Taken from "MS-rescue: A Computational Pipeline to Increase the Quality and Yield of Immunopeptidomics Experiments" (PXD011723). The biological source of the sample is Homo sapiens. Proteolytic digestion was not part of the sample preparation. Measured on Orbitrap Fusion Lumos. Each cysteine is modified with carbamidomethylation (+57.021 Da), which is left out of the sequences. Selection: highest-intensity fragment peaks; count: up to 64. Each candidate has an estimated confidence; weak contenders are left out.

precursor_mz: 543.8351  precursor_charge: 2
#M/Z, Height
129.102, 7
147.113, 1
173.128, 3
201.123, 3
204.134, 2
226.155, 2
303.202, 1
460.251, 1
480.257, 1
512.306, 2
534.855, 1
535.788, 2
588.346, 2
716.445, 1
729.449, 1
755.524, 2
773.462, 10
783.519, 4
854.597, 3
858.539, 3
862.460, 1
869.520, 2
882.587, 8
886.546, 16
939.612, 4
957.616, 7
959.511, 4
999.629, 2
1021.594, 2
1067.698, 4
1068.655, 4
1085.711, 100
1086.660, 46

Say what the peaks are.
mz,ion
129.10,y1-18
147.11,y1
173.13,a2
201.12,b2
460.25,y4
588.35,y5
716.45,y6
773.46,y7
869.52,y8-17
886.55,y8
999.63,y9
1086.66,precursor

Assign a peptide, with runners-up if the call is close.
SLIGKKGQQK
Confidence: very strong
Another precursor seems to contribute: RTKKVGIVGK (2+), giving y2 204.13, y3 303.20, b7 783.52, b8 882.59, b9 939.61